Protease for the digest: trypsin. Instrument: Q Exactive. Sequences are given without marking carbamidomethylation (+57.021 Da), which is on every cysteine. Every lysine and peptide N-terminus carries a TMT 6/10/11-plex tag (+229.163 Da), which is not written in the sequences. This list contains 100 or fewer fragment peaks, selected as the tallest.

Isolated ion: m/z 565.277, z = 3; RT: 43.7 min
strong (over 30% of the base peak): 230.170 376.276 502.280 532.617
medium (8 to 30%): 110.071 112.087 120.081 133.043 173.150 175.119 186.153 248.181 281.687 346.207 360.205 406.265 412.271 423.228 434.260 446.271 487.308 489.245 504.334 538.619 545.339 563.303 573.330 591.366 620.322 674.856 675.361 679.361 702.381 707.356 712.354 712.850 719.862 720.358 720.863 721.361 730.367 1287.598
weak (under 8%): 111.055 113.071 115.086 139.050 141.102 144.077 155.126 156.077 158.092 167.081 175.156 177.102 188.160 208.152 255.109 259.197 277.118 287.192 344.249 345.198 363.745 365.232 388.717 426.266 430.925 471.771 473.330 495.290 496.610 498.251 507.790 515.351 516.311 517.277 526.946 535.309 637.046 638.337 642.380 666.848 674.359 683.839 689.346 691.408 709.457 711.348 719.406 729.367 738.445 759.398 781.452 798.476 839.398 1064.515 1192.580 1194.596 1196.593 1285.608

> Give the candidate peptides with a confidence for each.
  RGFEGS(+79.97)CSQK	98%

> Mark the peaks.
intact tag (230.170), precursor-H3PO4+++ (532.617), y1 (376.276), F immonium (120.081), y3 (591.366), y2-NH3 (487.308), b3-NH3 (573.330), y2 (504.334), b4-NH3 (702.381), b6-H3PO4++ (423.228), b4++ (360.205), R-NH3 immonium (112.087), C(cam) immonium (133.043), b2-NH3 (426.266), b4 (719.406), b5++ (388.717), a4 (691.408), b5-NH3 (759.398)